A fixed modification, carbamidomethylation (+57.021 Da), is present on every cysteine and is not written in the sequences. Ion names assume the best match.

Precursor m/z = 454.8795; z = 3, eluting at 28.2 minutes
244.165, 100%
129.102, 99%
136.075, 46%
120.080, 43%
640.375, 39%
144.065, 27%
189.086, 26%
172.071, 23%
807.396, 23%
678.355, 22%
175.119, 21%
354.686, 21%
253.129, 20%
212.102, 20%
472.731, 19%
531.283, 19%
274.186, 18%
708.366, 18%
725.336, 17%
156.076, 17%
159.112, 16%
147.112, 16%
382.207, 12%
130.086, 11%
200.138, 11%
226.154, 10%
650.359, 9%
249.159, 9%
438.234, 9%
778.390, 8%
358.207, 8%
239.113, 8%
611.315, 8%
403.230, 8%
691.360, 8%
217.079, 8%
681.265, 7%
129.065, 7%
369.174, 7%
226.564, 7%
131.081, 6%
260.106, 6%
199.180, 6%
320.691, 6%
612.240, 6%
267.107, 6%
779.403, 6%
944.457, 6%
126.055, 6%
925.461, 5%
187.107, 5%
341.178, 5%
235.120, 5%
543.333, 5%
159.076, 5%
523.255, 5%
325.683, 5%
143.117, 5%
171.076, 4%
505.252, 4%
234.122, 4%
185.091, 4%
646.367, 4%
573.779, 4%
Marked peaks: 120.080 is imm F; 175.119 is y1; 189.086 is a2; 217.079 is b2; 274.186 is y2; 403.230 is y3; 472.731 is y8 2+; 523.255 is y9 2+; 531.283 is y5; 573.779 is y10 2+; 678.355 is y6; 807.396 is y7; 944.457 is y8
Possible sequences:
#1 DTTTHEFGAEVR (99%)
Modifications: none; Formula: C57H87N17O22; Intensity explained: 23%; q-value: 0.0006; Protein match: Uncharacterized protein (Ferpe_1924, H9UEN0); Location: 187-198; Taxon: Fervidobacterium pennivorans; Cleavage: one end was not made by the enzyme; Residues the ladder does not order: D1-T2, G8-A9

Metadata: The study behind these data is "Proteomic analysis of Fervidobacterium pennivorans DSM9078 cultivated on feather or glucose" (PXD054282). organism=Fervidobacterium pennivorans DSM 9078. Digested with trypsin. Analysis was carried out on Orbitrap Exploris 480.